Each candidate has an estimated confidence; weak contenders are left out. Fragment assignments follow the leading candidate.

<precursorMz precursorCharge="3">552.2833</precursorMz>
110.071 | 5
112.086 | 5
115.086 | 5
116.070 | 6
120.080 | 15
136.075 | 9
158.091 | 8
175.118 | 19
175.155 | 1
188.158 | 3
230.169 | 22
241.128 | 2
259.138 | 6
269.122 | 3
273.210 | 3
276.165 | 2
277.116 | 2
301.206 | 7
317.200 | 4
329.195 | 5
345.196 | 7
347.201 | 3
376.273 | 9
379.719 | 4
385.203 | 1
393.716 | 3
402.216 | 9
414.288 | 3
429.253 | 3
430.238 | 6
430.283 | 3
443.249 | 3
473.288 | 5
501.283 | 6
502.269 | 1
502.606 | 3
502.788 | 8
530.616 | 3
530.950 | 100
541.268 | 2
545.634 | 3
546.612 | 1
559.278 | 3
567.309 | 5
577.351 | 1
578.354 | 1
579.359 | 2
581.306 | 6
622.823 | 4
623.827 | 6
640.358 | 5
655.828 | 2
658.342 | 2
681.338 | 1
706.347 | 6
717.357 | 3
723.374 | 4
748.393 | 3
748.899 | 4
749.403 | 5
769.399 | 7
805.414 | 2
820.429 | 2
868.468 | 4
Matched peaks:
175.118,y1 +R
276.165,y2 +T
347.201,y3 +A
655.828,y11²⁺
345.196,b1 +[TMT6plex]-D
402.216,b2 +G
501.283,b3 +V
329.195,b4²⁺ +R
393.716,b5²⁺ +E
443.249,b6²⁺ +V
581.306,b8²⁺ +FE
158.091,y1-NH3
259.138,y2-NH3
430.238,y4-CH4SO
559.278,y5-CH4SO
706.347,y6-CH4SO
805.414,y7-CH4SO
623.827,y11-CH4SO²⁺
640.358,b4-NH3
769.399,b5-NH3
385.203,b5-NH3²⁺
868.468,b6-NH3
681.338,b10-H2O²⁺
317.200,a1
473.288,a3
530.950,prec-CH4SO³⁺
546.612,prec-NH3³⁺
112.086,imm. R-NH3
120.080,imm. F
230.169,cleaved tag
Proposed peptide: [TMT6plex]-DGVREVFEM[Oxidation]ATR
Confidence: 99%
Modifications: a TMT 6/10/11-plex tag on the N-terminus and oxidation on M9; Calculated mass: 1653.8347 Da; Error: -4.0 ppm; Share of listed intensity explained: 69%; Bonds covered: 10 of 11; Measured neutral mass: 1653.828 Da; Order not shown by the fragments: F7-E8

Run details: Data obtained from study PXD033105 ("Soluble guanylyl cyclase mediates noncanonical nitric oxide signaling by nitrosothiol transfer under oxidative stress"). Organisms in this study: Mus musculus and Rattus norvegicus. Digestion: trypsin. What were the spectra measured on? Q Exactive HF.